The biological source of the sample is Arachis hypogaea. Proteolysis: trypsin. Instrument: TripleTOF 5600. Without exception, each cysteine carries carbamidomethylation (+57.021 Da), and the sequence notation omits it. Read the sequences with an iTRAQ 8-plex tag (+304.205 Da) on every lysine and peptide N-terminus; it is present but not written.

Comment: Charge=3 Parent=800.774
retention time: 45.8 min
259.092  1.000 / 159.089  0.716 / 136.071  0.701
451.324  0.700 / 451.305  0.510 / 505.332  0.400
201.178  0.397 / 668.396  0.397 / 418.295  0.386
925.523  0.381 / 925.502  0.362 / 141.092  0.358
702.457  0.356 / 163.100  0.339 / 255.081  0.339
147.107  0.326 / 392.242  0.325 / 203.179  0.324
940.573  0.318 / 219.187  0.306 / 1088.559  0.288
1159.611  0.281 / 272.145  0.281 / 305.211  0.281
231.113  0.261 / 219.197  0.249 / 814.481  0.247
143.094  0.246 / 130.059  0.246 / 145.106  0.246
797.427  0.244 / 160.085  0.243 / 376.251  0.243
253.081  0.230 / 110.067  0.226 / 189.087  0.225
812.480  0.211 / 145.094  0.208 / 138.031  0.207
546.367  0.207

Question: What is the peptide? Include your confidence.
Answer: SLYEQYASWGVDFVK
Estimated probability: 99%
Alternatives: -

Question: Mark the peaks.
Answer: 451.324 (y1 +K), 812.480 (y4 +DFV), 392.242 (b1 +S), 505.332 (b2 +L), 668.396 (b3 +Y), 797.427 (b4 +E), 925.502 (b5 +Q), 1088.559 (b6 +Y), 1159.611 (b7 +A), 159.089 (immonium W)

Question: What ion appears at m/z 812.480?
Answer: The ion y4 gives the peak at m/z 812.480; it corresponds to the last 4 residues (DFVK), charge 1+.

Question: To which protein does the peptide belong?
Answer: Alpha-galactosidase (Ahy_B10g101837, A0A444X0K5), residues 201 to 215 (shared; other genes: 1).

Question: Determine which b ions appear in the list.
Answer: b1, b2, b3, b4, b5, b6 and b7.